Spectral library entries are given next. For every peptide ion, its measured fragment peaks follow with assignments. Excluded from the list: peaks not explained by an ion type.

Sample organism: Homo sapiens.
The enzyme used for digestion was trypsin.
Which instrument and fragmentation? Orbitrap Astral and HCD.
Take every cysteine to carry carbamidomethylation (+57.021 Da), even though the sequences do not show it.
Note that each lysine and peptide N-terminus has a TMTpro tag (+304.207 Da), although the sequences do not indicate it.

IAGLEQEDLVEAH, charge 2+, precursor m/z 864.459
110.071	394	Imm-H
156.077	999	y1
227.113	316	y2
229.120	75	internal-DL
240.100	110	internal-EQ-H2O
258.109	103	internal-EQ
390.303	78	a1
418.298	276	b1
455.226	86	y4
489.335	191	b2
546.355	242	b3
568.308	101	y5
659.441	692	b4
788.484	372	b5
916.540	120	b6
1160.605	346	b8
Confidence in the match: very strong, 99%

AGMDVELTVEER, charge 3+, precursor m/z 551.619
158.094	128	y1-NH3
175.120	150	y1
305.214	160	whole tag
433.271	179	b2
457.227	304	internal-DVEL
532.272	171	y4
564.310	110	b3
633.319	368	y5
679.339	999	b4
746.407	170	y6
778.413	188	b5
857.433	109	y7-H2O
Confidence in the match: very strong, 99%

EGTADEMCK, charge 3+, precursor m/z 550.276
187.071	83	internal-AD
217.081	52	internal-DE-CO
226.162	54	y1++
245.076	154	internal-DE
297.665	52	y2-NH3++
305.213	162	whole tag
306.179	216	y2++
434.256	262	b1
451.319	916	y1
491.276	137	b2
574.312	162	b3-H2O
592.325	456	b3
611.351	999	y2
635.363	52	a4
645.349	65	b4-H2O
663.361	265	b4
742.391	172	y3
778.389	647	b5
879.431	113	a6
907.431	623	b6
1038.474	121	b7
Confidence in the match: very strong, 99%

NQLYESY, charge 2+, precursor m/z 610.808
136.076	999	Imm-Y
182.081	723	y1
269.114	440	y2
293.113	129	internal-YE
419.256	320	b1
547.315	874	b2
632.401	347	a3
660.394	548	b3
823.460	215	b4
952.501	367	b5
Confidence in the match: very strong, 99%